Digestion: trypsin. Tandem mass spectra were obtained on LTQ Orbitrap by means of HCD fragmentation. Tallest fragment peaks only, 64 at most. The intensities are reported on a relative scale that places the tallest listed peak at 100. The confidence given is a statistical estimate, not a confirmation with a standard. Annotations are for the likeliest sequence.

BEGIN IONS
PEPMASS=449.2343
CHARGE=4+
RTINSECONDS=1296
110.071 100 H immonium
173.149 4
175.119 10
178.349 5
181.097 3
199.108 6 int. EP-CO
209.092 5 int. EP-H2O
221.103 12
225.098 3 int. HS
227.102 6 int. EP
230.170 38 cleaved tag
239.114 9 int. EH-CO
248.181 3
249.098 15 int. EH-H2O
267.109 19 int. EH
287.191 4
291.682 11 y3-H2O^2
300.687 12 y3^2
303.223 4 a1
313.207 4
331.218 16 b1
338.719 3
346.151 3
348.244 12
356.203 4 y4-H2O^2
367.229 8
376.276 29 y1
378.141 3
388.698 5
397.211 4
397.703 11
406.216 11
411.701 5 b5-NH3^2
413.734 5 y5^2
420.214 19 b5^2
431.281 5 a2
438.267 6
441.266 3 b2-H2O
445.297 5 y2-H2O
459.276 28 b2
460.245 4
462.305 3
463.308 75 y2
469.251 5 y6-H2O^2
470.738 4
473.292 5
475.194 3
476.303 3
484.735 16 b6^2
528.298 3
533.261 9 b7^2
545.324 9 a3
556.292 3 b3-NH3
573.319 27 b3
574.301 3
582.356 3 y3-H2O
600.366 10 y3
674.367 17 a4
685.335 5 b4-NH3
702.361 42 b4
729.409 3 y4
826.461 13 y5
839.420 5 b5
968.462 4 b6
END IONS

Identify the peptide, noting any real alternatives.
(tmt)-TQNEHEPEHSK(tmt), probability 99%

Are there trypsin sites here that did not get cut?
Zero.

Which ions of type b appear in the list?
b1, b2, b3, b4, b5, b6 and b7.

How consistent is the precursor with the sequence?
The theoretical m/z is 449.2350, which gives an error of -1.6 ppm.